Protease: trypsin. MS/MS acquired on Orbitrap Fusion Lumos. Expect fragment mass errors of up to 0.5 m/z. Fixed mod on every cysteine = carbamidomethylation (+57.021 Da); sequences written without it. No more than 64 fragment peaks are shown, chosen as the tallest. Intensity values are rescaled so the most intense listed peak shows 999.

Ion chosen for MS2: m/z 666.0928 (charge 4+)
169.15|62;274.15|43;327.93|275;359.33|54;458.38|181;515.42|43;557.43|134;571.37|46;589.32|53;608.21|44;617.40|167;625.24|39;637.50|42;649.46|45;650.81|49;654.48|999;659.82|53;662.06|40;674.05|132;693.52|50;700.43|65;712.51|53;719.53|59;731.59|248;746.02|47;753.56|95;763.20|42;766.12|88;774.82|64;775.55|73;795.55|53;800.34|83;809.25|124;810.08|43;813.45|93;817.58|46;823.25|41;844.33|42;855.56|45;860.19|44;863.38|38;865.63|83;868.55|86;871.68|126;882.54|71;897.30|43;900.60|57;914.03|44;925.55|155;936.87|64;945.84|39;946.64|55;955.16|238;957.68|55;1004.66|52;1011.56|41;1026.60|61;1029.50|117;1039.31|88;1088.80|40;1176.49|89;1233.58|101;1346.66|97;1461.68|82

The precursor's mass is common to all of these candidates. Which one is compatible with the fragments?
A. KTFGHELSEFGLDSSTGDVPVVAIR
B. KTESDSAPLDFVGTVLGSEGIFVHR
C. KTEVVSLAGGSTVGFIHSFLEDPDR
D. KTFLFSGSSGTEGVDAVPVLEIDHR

Answer: A (KTFGHELSEFGLDSSTGDVPVVAIR). Totals of matched b and y ions: 26 for A, 7 for B, 7 for C and 7 for D.

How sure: 99%
Peak assignments: {"327.93": "y6^2", "359.33": "y3", "458.38": "y4", "515.42": "b9^2", "557.43": "y5", "571.37": "b5", "617.40": "b11^2", "637.50": "y6-NH3", "649.46": "y13-H2O^2", "654.48": "y6", "674.05": "b12^2", "700.43": "b6", "731.59": "b13^2", "753.56": "y7", "766.12": "b14-H2O^2", "774.82": "b14^2", "813.45": "b7", "868.55": "y8", "882.54": "b8-H2O", "900.60": "b8", "925.55": "y9", "955.16": "b18^2", "1004.66": "b19^2", "1011.56": "b9-H2O", "1026.60": "y10", "1029.50": "b9", "1176.49": "b10", "1233.58": "b11", "1346.66": "b12", "1461.68": "b13"}